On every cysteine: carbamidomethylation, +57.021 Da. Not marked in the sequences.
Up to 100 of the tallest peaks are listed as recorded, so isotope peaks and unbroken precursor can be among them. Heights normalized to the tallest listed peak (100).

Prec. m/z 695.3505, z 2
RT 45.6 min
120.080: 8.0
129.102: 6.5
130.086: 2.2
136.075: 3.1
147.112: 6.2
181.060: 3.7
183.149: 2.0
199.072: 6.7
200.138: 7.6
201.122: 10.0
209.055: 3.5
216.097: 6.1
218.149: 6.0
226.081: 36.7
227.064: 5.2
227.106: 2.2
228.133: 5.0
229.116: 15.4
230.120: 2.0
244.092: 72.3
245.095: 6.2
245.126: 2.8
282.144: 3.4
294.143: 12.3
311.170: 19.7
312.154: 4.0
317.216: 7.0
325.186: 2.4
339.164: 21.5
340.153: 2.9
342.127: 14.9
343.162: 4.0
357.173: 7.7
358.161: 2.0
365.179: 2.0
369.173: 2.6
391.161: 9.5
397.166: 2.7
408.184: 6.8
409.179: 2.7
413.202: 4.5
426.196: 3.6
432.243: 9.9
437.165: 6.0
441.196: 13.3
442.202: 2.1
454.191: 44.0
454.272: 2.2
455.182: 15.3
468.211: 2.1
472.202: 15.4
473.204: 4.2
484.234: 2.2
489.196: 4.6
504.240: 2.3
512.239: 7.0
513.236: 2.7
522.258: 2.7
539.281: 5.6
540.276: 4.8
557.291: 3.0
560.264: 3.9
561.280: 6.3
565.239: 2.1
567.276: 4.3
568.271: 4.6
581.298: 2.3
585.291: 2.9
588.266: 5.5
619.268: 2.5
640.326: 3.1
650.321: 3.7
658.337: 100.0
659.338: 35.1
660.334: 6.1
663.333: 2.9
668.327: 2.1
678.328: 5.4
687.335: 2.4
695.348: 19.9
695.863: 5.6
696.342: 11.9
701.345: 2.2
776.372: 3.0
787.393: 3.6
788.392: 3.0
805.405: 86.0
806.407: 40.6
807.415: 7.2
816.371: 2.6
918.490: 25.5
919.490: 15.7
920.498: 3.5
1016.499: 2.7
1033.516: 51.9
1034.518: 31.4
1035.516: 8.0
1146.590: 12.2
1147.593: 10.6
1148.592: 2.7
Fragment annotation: 147.112 y1 +K, 218.149 y2 +A, 317.216 y3 +V, 432.243 y4 +D, 561.280 y5 +E, 658.337 y6 +P, 805.405 y7 +F, 918.490 y8 +I, 1033.516 y9 +D, 1146.590 y10 +I, 244.092 b2 +EN, 357.173 b3 +I, 472.202 b4 +D, 585.291 b5 +I, 129.102 y1-18, 130.086 y1-17, 200.138 y2-18, 201.122 y2-17, 640.326 y6-18, 787.393 y7-18, 226.081 b2-18, 227.064 b2-17, 339.164 b3-18, 454.191 b4-18, 567.276 b5-18, 216.097 a2, 557.291 a5, 695.348 p(2+), 228.133 NI internal, 229.116 ID internal, 245.126 FP internal, 342.127 PED internal, 343.162 NID internal, 441.196 PEDV internal, 489.196 FPED internal, 120.080 immonium F, 230.120 ID internal 13C, 245.095 b2 13C, 442.202 PEDV internal 13C, 473.204 b4 13C, 659.338 y6 13C, 788.392 y7-18 13C, 806.407 y7 13C, 807.415 y7 13C2, 919.490 y8 13C, 920.498 y8 13C2, 1034.518 y9 13C, 1035.516 y9 13C2, 1147.593 y10 13C, 1148.592 y10 13C2
Putative IDs:
- ENIDIFPEDVAK: very high, 99%
Formula: C62H96N14O22; Calculated mass: 1388.6824 Da; Precursor mass error: +2.9 ppm; Matched intensity: 78%; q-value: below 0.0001; Source protein: Protein kinase domain-containing protein (scyl-1, Q23215); Species: Caenorhabditis elegans; Observed mass: 1388.686 Da; Residues the ladder does not order: E1-N2

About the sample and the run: organism=Caenorhabditis elegans. Experimental condition: material: embryos; treatment: heat stress (26 °C); extract: GFP-Trap immunoprecipitation. Proteins were cut into peptides with trypsin. The spectra come from Orbitrap Exploris 480, and fragmentation was by HCD.